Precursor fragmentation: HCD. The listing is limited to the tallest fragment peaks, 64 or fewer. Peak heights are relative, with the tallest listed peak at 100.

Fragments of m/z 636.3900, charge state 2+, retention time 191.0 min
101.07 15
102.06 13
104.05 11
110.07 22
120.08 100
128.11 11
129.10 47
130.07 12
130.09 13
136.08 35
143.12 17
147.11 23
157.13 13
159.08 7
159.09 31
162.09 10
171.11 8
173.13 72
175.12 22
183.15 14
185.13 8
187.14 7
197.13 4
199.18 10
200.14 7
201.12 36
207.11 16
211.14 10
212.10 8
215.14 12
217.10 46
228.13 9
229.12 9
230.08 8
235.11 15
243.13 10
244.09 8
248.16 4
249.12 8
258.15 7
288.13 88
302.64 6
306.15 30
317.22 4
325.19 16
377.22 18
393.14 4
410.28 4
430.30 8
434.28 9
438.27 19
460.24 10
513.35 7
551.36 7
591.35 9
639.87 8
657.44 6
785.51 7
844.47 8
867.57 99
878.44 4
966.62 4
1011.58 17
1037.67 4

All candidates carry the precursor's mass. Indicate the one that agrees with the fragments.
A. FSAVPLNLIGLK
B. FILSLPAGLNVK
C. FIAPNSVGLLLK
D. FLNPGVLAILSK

Pick A, FSAVPLNLIGLK. Count the b and y ions that match: 10 for A, 1 for B, 1 for C and 1 for D.

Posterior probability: 0.99
Fragment assignments:
| m/z | ion |
|---|---|
| 147.11 | y1 |
| 317.22 | y3 |
| 430.30 | y4 |
| 657.44 | y6 |
| 867.57 | y8 |
| 434.28 | y8^2 |
| 966.62 | y9 |
| 1037.67 | y10 |
| 235.11 | b2 |
| 306.15 | b3 |
| 129.10 | y1-H2O |
| 130.09 | y1-NH3 |
| 217.10 | b2-H2O |
| 288.13 | b3-H2O |
| 207.11 | a2 |
| 143.12 | internal-AV-CO |
| 159.08 | internal-SA |
| 171.11 | internal-AV |
| 183.15 | internal-PL-CO |
| 197.13 | internal-VP |
| 200.14 | internal-LN-CO |
| 211.14 | internal-PL |
| 228.13 | internal-LN |
| 258.15 | internal-SAV |
| 325.19 | internal-PLN |
| 438.27 | internal-PLNL |
| 551.36 | internal-PLNLI |
| 120.08 | imm F |